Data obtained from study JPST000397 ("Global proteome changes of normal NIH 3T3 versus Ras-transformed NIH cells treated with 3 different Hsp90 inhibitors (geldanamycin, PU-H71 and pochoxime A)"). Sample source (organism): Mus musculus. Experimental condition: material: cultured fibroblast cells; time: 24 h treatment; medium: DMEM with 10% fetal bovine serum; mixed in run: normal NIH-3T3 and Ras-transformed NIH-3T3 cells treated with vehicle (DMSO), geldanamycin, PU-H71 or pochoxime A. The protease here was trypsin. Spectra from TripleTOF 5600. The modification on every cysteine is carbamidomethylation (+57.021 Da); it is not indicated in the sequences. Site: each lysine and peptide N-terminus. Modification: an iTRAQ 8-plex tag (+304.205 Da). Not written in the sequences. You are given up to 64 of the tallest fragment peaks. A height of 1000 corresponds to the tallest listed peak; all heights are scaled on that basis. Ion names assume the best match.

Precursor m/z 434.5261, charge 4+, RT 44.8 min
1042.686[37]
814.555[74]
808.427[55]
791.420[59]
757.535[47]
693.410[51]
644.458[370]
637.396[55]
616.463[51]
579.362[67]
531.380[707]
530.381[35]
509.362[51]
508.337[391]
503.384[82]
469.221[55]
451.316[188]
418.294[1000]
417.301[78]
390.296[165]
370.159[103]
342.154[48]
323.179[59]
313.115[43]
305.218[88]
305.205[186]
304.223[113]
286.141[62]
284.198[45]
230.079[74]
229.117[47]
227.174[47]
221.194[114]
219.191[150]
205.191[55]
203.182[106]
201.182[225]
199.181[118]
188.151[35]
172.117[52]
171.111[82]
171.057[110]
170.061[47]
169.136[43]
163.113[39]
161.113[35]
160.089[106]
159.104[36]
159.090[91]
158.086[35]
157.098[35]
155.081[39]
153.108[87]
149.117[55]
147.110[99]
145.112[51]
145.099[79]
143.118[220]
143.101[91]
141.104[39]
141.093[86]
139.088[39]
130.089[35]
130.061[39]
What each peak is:
  143.118 internal LG-CO
  171.111 internal LG
  227.174 internal LL
  229.117 internal LD
  390.296 a1
  418.294 b1
  451.316 y1
  503.384 a2
  508.337 y2
  531.380 b2
  579.362 y3
  616.463 a3
  644.458 b3
  693.410 y4
  757.535 b4
  791.420 y5-NH3
  808.427 y5
  814.555 b5
  1042.686 b7
Interpretation: ILLLGLDNAGK, toss-up or ILILGLDNAGK, toss-up
Leucine and isoleucine cannot be told apart here.
Measured neutral mass: 1734.075 Da